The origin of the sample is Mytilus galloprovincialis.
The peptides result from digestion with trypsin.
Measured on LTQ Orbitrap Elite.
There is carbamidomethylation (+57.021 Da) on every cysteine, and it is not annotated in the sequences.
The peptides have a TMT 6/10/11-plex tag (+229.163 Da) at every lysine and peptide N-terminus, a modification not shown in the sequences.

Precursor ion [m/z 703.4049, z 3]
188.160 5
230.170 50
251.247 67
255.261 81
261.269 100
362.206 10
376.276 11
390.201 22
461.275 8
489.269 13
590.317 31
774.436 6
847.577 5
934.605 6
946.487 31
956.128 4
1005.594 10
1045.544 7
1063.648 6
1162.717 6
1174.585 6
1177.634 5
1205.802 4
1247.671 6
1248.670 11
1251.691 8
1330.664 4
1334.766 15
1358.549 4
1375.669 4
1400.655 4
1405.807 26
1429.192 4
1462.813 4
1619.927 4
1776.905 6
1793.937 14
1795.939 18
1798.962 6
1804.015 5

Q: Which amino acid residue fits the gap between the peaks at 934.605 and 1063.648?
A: Taking the difference yields 129.043, in agreement with glutamate (E), residue mass 129.043.

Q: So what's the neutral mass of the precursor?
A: 2107.193 Da, the result of (m/z minus 1.00728) times 3.

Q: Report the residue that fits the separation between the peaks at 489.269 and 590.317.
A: The two peaks differ by 101.048; this matches threonine (T), residue mass 101.048.

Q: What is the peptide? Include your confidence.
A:
1. CVTIAGDVESNKK 99%

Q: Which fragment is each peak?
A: 230.170 is tag ion | 362.206 is a_1 | 376.276 is y_1 | 390.201 is b_1 | 461.275 is a_2 | 489.269 is b_2 | 590.317 is b_3 | 774.436 is b_5 | 847.577 is y_3 | 934.605 is y_4 | 946.487 is b_7 | 1045.544 is b_8 | 1063.648 is y_5 | 1162.717 is y_6 | 1174.585 is b_9 | 1334.766 is y_8 | 1375.669 is b_11 | 1405.807 is y_9 | 1619.927 is y_11

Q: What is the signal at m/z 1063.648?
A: The peak at m/z 1063.648 comes from y_5, that is, the last 5 residues (ESNKK), charge 1+.

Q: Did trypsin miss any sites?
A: n = 1; after K12.

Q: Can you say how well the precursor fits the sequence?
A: Using the theoretical m/z of 703.4045, one obtains an error of +0.6 ppm.